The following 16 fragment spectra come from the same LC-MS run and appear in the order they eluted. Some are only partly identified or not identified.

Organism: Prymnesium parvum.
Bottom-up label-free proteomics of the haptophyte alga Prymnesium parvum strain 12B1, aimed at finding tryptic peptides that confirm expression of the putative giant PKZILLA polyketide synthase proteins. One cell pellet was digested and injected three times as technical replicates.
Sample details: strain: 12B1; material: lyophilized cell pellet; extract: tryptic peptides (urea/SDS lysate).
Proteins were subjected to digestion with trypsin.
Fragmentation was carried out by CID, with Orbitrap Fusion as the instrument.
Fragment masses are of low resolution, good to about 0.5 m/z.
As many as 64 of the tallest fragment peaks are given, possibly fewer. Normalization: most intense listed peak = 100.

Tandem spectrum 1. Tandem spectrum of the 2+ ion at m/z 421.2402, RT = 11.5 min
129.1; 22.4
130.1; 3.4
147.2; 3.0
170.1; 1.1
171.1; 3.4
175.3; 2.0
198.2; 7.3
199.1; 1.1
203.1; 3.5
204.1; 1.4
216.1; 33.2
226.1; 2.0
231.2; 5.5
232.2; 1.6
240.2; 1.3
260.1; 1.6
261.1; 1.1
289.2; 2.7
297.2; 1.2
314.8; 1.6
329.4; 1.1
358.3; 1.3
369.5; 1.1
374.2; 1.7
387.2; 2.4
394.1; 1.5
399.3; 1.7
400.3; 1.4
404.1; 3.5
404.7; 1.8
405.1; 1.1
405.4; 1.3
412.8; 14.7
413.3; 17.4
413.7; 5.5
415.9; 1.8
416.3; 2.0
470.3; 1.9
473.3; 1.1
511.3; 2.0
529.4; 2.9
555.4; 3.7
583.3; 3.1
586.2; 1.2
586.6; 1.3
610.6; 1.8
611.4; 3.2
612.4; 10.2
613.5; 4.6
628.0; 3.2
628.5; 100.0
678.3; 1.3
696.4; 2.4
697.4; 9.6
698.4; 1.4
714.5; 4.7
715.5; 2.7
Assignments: no assignments
Shortlist: unidentified
Observed mass: 840.466 Da

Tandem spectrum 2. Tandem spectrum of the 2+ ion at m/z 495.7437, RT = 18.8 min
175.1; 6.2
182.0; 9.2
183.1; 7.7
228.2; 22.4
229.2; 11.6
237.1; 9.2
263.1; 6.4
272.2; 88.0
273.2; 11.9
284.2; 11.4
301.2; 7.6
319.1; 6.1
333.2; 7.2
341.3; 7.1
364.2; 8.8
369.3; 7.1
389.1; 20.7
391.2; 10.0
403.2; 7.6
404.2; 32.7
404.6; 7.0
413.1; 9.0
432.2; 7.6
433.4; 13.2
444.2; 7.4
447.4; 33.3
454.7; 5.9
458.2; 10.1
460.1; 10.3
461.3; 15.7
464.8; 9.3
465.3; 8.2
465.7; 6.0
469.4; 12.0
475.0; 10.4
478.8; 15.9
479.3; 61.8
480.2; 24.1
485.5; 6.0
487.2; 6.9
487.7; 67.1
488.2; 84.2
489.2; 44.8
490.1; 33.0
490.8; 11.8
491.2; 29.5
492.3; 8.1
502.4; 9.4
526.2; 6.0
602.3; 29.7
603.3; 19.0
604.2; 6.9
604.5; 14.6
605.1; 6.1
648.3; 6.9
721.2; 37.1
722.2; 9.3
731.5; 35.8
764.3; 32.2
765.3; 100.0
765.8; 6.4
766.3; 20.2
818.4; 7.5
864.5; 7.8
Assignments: no assignments
Shortlist: none found
Observed mass: 989.473 Da

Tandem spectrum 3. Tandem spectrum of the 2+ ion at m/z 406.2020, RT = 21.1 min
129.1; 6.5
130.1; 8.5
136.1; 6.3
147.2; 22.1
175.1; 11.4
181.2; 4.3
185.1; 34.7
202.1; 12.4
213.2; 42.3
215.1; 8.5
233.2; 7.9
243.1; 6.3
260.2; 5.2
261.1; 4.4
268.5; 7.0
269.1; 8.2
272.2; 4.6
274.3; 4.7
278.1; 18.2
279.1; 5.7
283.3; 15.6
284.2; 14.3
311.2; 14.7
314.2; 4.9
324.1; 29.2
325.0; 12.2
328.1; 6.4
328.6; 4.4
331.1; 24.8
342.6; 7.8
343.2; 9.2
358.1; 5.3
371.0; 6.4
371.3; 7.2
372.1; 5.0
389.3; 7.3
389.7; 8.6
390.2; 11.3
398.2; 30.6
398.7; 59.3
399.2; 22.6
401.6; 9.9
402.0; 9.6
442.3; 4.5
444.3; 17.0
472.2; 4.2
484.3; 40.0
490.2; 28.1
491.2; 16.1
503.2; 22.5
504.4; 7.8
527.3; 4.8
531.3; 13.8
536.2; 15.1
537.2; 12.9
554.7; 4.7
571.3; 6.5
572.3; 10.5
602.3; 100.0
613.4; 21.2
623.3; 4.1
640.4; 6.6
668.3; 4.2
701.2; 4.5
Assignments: no assignments
Shortlist: not identified
Observed mass: 810.389 Da

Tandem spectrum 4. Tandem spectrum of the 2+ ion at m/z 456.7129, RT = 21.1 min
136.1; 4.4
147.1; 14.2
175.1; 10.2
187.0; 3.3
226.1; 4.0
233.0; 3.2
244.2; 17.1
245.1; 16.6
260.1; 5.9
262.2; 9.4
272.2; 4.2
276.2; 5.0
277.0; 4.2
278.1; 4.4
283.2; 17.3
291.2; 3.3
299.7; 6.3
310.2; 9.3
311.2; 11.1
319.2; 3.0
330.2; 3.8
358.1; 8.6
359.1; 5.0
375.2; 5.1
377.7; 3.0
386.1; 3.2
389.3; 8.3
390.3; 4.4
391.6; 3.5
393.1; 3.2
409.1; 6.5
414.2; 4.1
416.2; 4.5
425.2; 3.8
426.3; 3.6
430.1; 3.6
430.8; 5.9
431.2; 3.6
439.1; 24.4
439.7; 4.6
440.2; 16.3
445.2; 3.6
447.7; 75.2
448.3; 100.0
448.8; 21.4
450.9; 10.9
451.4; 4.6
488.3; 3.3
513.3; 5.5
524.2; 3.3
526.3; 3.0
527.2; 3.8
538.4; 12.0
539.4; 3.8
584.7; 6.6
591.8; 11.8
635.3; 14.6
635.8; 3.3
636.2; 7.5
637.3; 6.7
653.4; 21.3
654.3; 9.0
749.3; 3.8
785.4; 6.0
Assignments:
ion	m/z
y1	175.1
y2-H2O	244.2
y2	262.2
b2	276.2
y5-H2O++	310.2
b3-NH3	358.1
b3	375.2
precursor-H2O++	447.7
y4	538.4
y4 M+1	539.4
Shortlist: {"QFVEM[+15.9949]SR": "90%"}
Source protein: Coatomer subunit delta (AB1Y20_012025, A0AB34IPR6)
Protein positions: 20-26
Observed mass: 911.411 Da

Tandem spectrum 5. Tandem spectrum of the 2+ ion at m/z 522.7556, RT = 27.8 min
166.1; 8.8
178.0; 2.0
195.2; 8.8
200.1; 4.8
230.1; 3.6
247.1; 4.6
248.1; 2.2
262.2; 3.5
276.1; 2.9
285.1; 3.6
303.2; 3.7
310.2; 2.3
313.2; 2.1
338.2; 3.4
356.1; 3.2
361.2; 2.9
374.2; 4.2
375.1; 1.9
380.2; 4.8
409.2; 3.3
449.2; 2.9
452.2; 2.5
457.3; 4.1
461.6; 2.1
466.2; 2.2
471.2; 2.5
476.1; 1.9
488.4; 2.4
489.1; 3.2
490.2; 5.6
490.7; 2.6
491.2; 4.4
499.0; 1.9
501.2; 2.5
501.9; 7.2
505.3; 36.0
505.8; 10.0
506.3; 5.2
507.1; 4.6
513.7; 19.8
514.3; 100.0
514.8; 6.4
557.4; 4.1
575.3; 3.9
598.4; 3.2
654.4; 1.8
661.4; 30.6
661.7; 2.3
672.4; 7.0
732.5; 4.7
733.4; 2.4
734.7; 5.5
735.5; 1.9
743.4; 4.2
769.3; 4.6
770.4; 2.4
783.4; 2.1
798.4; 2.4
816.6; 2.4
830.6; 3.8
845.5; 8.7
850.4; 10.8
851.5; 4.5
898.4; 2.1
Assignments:
ion	m/z
b2	195.2
y2	262.2
b3	310.2
y3	361.2
b4	457.3
precursor-H2O++	513.7
b7	783.4
y7	850.4
y7 M+1	851.5
b8	898.4
Shortlist: {"GHDFQVVDK": "50%"}
Observed mass: 1043.497 Da

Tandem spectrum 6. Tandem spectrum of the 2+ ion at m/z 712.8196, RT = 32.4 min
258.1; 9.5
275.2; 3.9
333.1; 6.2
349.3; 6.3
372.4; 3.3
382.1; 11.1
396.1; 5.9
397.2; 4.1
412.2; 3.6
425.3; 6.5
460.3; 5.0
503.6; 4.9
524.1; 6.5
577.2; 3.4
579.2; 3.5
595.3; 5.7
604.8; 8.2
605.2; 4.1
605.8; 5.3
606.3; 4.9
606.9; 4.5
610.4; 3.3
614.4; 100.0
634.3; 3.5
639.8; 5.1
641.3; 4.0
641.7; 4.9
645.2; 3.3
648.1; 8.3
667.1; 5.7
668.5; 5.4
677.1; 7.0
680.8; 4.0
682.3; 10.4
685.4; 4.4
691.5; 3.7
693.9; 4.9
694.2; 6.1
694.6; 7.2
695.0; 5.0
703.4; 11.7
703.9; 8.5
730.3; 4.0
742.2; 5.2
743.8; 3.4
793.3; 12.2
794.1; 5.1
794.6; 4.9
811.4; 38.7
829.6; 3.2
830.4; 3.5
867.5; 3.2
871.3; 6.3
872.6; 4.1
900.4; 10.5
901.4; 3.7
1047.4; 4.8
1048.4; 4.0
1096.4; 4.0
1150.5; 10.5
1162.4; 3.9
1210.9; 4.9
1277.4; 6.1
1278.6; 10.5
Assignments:
ion	m/z
y2-NH3	258.1
y2	275.2
y10++	604.8
y5	614.4
b6-H2O	694.2
precursor-H2O++	703.9
b7-H2O	793.3
b7-H2O M+1	794.1
b7	811.4
b10	1150.5
b11	1278.6
Shortlist: {"SESM[+15.9949]M[+15.9949]NVPLEQK": "65%"}
Observed mass: 1423.625 Da

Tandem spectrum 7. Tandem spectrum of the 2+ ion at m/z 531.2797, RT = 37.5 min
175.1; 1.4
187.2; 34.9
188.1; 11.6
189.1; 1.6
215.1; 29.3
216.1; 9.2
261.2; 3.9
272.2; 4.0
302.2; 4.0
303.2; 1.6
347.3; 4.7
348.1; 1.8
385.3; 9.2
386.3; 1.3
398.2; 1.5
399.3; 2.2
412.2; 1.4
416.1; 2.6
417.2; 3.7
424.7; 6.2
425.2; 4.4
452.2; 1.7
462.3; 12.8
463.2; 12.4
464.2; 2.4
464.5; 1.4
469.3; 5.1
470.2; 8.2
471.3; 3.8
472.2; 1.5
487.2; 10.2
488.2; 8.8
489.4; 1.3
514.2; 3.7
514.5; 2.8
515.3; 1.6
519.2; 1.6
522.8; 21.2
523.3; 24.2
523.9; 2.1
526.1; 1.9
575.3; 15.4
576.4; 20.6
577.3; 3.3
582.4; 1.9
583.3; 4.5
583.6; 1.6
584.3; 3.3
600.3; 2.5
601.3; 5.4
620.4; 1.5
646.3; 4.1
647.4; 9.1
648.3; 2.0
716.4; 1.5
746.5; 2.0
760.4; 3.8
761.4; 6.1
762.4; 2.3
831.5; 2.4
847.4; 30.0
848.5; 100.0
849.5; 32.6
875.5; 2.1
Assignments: no assignments
Shortlist: no confident match
Observed mass: 1060.545 Da

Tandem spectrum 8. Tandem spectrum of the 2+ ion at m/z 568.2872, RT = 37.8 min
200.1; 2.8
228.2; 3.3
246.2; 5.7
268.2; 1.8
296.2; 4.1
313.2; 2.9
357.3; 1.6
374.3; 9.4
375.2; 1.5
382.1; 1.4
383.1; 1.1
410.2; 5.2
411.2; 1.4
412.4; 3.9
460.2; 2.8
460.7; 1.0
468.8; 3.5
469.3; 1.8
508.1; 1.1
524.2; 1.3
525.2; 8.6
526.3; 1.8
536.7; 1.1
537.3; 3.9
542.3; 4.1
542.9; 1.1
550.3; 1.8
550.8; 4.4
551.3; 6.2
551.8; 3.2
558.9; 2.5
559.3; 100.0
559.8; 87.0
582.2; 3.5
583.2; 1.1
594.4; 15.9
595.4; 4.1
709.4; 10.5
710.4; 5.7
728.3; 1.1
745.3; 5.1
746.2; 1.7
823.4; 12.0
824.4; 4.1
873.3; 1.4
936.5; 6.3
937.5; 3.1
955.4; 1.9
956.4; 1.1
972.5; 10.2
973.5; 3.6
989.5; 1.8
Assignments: no assignments
Shortlist: unknown
Observed mass: 1134.560 Da

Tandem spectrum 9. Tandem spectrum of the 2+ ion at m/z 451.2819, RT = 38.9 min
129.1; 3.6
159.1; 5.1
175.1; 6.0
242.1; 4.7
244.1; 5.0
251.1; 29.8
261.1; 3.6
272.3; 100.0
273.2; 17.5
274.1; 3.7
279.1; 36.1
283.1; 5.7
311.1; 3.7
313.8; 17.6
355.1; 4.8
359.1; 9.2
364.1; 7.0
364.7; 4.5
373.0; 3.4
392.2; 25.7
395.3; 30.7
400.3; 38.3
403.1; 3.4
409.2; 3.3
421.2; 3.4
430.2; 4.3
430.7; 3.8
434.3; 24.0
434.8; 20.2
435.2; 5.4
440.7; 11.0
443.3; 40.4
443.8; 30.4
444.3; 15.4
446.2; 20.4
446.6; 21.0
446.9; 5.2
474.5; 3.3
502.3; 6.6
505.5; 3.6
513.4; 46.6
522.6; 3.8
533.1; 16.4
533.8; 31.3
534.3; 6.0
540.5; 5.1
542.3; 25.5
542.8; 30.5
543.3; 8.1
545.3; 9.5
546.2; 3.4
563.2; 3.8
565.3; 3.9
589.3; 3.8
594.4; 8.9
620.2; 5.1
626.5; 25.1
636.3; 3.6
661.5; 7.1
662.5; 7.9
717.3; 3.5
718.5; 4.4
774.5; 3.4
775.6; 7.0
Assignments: no assignments
Shortlist: none found
Observed mass: 900.549 Da

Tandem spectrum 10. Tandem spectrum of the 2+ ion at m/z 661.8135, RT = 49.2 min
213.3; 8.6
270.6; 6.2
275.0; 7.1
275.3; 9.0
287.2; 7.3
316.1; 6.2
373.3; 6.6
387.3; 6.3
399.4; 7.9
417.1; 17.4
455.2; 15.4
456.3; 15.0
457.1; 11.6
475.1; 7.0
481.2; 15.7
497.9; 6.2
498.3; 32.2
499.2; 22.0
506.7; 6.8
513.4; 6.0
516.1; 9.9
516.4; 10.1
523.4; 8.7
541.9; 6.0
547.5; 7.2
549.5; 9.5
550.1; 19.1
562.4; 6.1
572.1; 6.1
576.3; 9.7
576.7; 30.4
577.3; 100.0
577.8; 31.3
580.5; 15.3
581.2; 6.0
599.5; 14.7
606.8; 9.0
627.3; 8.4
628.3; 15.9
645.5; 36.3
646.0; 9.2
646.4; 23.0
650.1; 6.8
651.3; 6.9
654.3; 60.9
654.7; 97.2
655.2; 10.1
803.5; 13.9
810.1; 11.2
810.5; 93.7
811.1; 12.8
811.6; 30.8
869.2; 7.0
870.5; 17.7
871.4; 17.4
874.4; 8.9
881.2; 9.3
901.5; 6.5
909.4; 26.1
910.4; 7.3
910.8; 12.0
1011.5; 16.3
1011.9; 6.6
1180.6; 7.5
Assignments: no assignments
Shortlist: no confident match
Observed mass: 1321.612 Da

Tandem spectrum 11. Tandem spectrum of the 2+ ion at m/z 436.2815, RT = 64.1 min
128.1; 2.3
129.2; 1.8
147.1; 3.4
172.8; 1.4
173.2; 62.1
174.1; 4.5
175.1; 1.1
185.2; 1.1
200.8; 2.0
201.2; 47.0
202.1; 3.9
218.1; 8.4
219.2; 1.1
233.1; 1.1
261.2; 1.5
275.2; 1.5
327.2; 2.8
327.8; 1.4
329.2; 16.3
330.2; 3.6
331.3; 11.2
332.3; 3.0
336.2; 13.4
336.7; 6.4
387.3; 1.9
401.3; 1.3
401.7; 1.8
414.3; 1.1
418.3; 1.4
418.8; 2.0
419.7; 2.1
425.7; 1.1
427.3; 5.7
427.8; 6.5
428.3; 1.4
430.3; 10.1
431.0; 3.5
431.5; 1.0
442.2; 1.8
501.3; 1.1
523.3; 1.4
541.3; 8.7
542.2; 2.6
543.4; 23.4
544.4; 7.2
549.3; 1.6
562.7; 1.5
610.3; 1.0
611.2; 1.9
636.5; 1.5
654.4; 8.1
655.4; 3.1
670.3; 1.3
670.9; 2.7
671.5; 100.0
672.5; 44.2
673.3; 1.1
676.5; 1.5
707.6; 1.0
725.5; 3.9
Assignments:
ion	m/z
y1	147.1
a2	173.2
b2	201.2
y2	218.1
b3	329.2
y3	331.3
y6++	336.2
precursor-H2O++	427.3
y4	430.3
b5	541.3
b5 M+1	542.2
y5	543.4
y5 M+1	544.4
b6	654.4
b6 M+1	655.4
y6	671.5
y6 M+1	672.5
b7	725.5
Shortlist: {"SIQLVLAK": "90%"}
Source protein: Phosphotransferase (AB1Y20_009144, A0AB34JZI5)
Protein positions: 480-487
Observed mass: 870.548 Da

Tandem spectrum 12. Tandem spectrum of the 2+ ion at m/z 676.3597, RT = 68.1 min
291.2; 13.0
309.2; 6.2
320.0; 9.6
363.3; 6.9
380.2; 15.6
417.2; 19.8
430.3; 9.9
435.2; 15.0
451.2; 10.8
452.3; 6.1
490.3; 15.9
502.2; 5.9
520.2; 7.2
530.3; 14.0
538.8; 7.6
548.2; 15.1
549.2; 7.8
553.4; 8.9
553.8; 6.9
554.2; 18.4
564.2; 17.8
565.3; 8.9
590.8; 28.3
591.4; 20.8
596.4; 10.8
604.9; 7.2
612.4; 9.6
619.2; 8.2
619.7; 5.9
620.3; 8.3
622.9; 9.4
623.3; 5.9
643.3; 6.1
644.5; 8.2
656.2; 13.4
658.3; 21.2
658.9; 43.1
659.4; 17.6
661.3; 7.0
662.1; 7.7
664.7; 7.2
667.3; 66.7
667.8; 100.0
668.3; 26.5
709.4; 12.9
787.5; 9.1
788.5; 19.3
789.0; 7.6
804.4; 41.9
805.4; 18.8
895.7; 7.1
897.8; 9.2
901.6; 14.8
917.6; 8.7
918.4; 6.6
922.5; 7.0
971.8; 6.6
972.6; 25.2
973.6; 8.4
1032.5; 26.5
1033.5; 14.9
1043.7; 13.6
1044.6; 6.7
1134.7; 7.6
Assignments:
ion	m/z
b3	320.0
y3-H2O	363.3
b4	417.2
y4-NH3	435.2
a5	502.2
b5	530.3
y5-NH3	548.2
y6-NH3	619.2
precursor-H2O++	667.8
b8	787.5
y9-H2O	917.6
y10	1032.5
y10 M+1	1033.5
b11	1134.7
Shortlist: {"FATPIDAALAYAK": "35%"}
Observed mass: 1350.705 Da

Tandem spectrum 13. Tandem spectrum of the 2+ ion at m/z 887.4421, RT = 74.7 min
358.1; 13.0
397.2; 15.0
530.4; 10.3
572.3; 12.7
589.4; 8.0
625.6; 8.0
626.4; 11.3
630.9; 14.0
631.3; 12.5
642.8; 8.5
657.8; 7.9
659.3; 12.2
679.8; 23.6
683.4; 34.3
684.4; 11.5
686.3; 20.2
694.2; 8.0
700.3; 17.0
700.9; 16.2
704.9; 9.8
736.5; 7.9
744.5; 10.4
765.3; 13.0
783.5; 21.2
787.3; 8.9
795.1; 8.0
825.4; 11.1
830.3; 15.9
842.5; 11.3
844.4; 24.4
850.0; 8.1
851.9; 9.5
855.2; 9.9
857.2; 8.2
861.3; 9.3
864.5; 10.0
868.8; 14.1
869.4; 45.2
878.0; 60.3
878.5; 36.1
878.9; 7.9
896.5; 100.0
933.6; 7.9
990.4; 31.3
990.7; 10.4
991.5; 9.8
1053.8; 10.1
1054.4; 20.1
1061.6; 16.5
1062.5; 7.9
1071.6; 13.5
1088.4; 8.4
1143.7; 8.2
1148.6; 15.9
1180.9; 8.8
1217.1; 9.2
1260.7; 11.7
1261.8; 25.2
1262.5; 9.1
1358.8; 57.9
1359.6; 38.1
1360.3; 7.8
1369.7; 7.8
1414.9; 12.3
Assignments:
ion	m/z
b4-H2O	397.2
y13++	631.3
y15++	744.5
b8	783.5
y16++	795.1
precursor-H2O++	878.0
y9	933.6
y10	990.4
y11	1061.6
y11 M+1	1062.5
y12	1148.6
y13	1261.8
y14	1358.8
y14 M+1	1359.6
Shortlist: {"ALTEPLSAGDEATDAAIK isolated at M+1": "80%"}
Observed mass: 1772.870 Da (M+1 peak)

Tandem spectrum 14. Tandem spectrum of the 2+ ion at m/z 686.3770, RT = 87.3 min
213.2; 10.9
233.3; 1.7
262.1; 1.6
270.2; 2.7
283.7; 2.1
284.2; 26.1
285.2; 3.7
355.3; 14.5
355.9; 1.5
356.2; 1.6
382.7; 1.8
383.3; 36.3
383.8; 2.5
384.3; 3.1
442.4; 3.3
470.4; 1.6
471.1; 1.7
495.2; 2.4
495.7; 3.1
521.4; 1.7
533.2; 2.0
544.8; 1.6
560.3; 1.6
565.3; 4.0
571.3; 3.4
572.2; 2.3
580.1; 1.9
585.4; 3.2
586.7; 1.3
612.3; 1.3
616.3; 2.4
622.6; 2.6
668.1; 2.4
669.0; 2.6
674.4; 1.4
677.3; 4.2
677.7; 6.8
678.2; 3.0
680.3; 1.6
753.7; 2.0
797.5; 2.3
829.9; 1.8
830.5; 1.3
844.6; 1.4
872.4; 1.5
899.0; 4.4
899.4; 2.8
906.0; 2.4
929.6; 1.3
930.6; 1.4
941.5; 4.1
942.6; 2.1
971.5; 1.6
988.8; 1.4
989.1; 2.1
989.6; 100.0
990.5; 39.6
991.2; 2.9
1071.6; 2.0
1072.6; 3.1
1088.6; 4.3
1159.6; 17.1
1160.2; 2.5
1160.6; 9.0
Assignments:
ion	m/z
b2	213.2
b3	284.2
a4	355.3
b4	383.3
y9++	495.2
y9	989.6
y9 M+1	990.5
y10	1088.6
y11	1159.6
Shortlist: {"VIAVPMDLGTVEK": "65%"}
Observed mass: 1370.739 Da

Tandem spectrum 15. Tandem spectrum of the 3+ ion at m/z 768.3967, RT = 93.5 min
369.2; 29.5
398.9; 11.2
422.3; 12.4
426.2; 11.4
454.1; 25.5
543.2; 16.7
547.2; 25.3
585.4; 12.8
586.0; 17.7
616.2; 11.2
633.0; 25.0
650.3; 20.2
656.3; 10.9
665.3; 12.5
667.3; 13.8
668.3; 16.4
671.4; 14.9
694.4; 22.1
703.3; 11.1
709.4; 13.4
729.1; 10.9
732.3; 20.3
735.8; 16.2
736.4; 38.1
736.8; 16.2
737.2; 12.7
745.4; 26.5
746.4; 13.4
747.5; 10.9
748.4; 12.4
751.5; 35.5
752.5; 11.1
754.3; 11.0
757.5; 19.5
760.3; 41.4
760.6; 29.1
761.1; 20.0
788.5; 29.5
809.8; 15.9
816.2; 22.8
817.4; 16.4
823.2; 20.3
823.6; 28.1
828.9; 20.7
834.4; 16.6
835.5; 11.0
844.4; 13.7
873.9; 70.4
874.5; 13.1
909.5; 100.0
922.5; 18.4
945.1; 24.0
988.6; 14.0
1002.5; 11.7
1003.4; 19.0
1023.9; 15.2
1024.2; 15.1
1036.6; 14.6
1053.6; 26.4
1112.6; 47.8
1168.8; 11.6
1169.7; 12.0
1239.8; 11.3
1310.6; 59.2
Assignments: no assignments
Shortlist: no confident match
Observed mass: 2302.168 Da

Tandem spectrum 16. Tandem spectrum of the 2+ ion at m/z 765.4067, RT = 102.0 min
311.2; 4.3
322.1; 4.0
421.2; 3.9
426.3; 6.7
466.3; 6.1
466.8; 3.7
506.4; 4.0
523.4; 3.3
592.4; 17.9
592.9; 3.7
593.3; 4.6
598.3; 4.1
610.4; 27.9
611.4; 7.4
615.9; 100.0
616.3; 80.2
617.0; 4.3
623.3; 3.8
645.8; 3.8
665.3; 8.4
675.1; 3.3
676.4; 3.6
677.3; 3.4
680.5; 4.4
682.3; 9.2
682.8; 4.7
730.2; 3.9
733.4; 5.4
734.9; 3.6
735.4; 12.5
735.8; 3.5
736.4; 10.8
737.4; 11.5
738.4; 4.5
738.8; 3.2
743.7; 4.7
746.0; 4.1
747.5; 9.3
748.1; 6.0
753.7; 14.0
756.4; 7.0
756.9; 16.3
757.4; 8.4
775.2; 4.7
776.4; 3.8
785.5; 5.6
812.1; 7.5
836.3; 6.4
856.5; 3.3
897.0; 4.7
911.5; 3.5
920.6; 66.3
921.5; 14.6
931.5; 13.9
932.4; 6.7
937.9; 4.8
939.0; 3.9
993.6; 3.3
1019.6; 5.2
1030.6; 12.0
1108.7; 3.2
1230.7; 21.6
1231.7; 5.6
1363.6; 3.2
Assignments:
ion	m/z
b6-H2O	592.4
b6	610.4
b6 M+1	611.4
y10++	615.9
y11++	665.3
y5	676.4
precursor-NH3++	757.4
b8-H2O	836.3
y7	920.6
y7 M+1	921.5
y8	1019.6
y10	1230.7
y10 M+1	1231.7
Shortlist: {"EAVPNVPFQM[+15.9949]LLR": "80%"}
Observed mass: 1528.799 Da